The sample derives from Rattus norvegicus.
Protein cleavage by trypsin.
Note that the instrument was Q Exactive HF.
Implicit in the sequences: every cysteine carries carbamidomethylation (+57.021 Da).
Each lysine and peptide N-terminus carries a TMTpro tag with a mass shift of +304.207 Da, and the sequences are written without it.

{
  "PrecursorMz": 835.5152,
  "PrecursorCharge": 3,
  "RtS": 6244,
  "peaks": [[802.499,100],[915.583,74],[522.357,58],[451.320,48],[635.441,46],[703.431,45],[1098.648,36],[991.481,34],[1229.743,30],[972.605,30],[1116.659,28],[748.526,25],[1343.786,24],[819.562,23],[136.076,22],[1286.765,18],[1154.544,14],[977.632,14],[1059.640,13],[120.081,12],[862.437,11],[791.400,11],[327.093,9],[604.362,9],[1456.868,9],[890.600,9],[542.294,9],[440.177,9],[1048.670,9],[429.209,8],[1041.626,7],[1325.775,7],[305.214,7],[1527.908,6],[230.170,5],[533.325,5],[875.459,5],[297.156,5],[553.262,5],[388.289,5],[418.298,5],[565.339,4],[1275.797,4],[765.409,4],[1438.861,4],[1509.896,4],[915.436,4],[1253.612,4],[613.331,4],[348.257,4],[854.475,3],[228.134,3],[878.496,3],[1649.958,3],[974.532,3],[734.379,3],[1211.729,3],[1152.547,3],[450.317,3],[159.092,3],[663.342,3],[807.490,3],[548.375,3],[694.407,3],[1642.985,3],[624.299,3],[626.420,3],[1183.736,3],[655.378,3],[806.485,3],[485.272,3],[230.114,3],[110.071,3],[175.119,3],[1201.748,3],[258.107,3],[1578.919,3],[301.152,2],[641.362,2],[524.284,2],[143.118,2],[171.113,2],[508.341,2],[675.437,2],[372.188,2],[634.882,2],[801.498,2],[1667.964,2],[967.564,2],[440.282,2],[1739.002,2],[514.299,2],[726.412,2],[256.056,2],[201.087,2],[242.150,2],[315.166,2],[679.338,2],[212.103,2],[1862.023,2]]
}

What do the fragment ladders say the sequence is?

The precursor ion at m/z 835.5152 carries charge 3+, so its neutral mass is 2503.524 Da.

Reading the y ions from the C-terminus, with water plus a proton (19.018) as the start:
y1 451.320: +432.302 = K(+304.21)
y2 522.357: +71.037 = A
y3 635.441: +113.084 = L/I
y4 748.526: +113.085 = L/I
y5 819.562: +71.036 = A
y6 890.600: +71.038 = A
y7 977.632: +87.032 = S
y8 1048.670: +71.038 = A
y? 1275.797: +227.127 = a mass that would fit A + R, or L/I + N, or Q + V
From the final y ion to the full peptide (MH+): 1228.73 = a gap, left open

b ladder, starting at 1.007 for a proton, read from the N-terminus:
b1 418.298: +417.291 = L/I with the terminal +304.21
b2 533.325: +115.027 = D
b3 604.362: +71.037 = A
b4 703.431: +99.069 = V
b5 802.499: +99.068 = V
b6 915.583: +113.084 = L/I
b7 972.605: +57.022 = G
b8 1059.640: +87.035 = S
b9 1116.659: +57.019 = G
b10 1229.743: +113.084 = L/I
b11 1286.765: +57.022 = G
b12 1343.786: +57.021 = G
b13 1456.868: +113.082 = L/I
b14 1527.908: +71.040 = A

So the match is LDAVVIGSGIGGLASAAILAK, and its mass works out to 2503.523 Da. These steps cannot tell L from I.

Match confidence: confident, 99%
Peak labels:
  143.118 internal-AV-28
  171.113 internal-AV
  212.103 internal-ASA-18
  228.134 internal-GIG
  230.114 internal-ASA
  242.150 internal-GLA
  301.152 internal-ASAA
  305.214 cleaved tag
  315.166 internal-IGSG
  418.298 b1
  451.320 y1
  522.357 y2
  533.325 b2
  604.362 b3
  635.441 y3
  675.437 a4
  703.431 b4
  748.526 y4
  802.499 b5
  819.562 y5
  890.600 y6
  915.583 b6
  972.605 b7
  977.632 y7
  1041.626 b8-18
  1048.670 y8
  1059.640 b8
  1098.648 b9-18
  1116.659 b9
  1201.748 y10-17
  1211.729 b10-18
  1229.743 b10
  1275.797 y11
  1286.765 b11
  1325.775 b12-18
  1343.786 b12
  1438.861 b13-18
  1456.868 b13
  1509.896 b14-18
  1527.908 b14
  1667.964 b16-18
  1739.002 b17-18